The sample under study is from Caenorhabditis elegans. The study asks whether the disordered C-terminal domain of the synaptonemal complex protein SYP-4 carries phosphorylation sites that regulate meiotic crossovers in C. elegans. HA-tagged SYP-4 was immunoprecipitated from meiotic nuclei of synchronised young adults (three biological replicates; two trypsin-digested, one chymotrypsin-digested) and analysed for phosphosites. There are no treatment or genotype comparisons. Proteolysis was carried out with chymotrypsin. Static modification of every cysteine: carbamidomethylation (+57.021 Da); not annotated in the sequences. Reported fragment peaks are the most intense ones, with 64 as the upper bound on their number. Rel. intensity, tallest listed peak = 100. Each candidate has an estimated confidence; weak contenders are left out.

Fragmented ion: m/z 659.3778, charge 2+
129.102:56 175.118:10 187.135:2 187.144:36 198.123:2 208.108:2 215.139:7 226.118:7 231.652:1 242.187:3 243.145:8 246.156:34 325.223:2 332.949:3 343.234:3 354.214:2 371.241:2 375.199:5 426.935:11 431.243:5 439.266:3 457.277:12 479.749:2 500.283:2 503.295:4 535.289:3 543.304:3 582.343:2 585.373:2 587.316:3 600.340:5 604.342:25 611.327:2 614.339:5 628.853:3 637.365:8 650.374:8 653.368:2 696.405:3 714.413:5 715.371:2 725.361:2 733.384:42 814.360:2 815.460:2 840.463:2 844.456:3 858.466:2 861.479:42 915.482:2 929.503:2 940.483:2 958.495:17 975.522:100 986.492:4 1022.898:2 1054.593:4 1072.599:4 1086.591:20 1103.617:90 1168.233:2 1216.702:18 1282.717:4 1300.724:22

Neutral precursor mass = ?
1316.741 Da, from (m/z − 1.00728) × 2.

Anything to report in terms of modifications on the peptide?
No, nothing to report.

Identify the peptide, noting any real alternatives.
TLKNKETKEAR [99%]

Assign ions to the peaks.
175.118 (y1), 246.156 (y2), 375.199 (y3), 503.295 (y4), 604.342 (y5), 733.384 (y6), 861.479 (y7), 431.243 (y7++), 975.522 (y8), 1103.617 (y9), 1216.702 (y10), 215.139 (b2), 343.234 (b3), 457.277 (b4), 585.373 (b5), 714.413 (b6), 815.460 (b7), 1072.599 (b9), 587.316 (y5-NH3), 715.371 (y6-H2O), 844.456 (y7-NH3), 958.495 (y8-NH3), 479.749 (y8-NH3++), 1086.591 (y9-NH3), 543.304 (y9-H2O++), 600.340 (y10-NH3++), 325.223 (b3-H2O), 439.266 (b4-H2O), 696.405 (b6-H2O), 1054.593 (b9-H2O), 187.144 (a2), 650.374 (prec-H2O++), 242.187 (internal-LK), 243.145 (internal-KN), 371.241 (internal-KNK), 500.283 (internal-KNKE)